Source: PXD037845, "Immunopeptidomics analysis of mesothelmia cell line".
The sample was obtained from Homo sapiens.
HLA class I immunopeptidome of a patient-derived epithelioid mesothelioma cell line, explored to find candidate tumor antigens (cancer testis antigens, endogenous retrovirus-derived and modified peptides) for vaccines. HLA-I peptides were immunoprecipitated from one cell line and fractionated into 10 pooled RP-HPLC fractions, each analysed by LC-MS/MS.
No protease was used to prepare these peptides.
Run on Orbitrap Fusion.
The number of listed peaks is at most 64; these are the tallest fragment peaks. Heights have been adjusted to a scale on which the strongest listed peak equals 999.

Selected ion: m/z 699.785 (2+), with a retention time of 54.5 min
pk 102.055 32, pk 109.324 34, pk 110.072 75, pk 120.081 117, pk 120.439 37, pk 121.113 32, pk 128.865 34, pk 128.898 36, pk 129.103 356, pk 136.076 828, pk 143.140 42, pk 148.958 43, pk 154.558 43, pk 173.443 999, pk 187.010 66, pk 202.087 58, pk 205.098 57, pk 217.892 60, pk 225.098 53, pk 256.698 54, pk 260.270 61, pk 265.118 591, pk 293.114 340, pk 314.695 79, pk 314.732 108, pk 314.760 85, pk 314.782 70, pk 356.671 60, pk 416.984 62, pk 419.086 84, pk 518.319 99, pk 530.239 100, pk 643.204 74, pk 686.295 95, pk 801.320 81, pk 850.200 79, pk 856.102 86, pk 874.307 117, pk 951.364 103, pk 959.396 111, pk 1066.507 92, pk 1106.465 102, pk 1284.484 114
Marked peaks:
102.055 → imm(E)
110.072 → imm(H)
120.081 → imm(F)
136.076 → imm(Y)
205.098 → y1
265.118 → a2
293.114 → b2
530.239 → y4
959.396 → y8
1106.465 → y9
Interpretation: YEFDEQGHSTW
P(correct): 90%
Modifications: none
Formula: C63H79N15O22
Source protein: Kanadaptin (SLC4A1AP, Q9BWU0)
Location: 333-343
Precursor neutral mass: 1397.555 Da
Order taken from the database: Y1-E2, D4-G7, H8-T10